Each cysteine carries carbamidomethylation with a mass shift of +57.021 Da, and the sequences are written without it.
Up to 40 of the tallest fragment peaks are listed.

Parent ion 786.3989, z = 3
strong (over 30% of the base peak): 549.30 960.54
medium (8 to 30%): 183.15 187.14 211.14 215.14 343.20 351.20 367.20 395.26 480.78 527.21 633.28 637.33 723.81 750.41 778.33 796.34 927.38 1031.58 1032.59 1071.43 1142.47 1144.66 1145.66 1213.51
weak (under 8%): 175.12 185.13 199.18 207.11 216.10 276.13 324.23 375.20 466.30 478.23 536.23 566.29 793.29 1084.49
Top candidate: HFFNSYMSGAALAPILAAQYGK, 99%
Modifications: none; Molecular formula: C110H161N27O29S; Monoisotopic mass: 2356.1674 Da; Intensity explained: 61%; Backbone bonds with an ion: 12 of 21; Precursor neutral mass: 2356.175 Da
Assigned peaks: 183.15 is int(PI-CO) | 185.13 is int(AL) | 211.14 is int(PI) | 216.10 is int(SGA) | 324.23 is int(PIL) | 367.20 is y3+ | 395.26 is int(LAPI) | 466.30 is int(PILAA) | 478.23 is y4-NH3+ | 480.78 is y9++ | 527.21 is b9-H2O++ | 536.23 is b9++ | 566.29 is y5+ | 633.28 is b5+ | 637.33 is y6+ | 750.41 is y7+ | 778.33 is b6-H2O+ | 796.34 is b6+ | 927.38 is b7+ | 960.54 is y9+ | 1031.58 is y10+ | 1032.59 is y10+ 13C | 1071.43 is b9+ | 1142.47 is b10+ | 1144.66 is y11+ | 1145.66 is y11+ 13C | 1213.51 is b11+

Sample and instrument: Protease for the digest: trypsin. The experiment used Q Exactive as its mass spectrometer.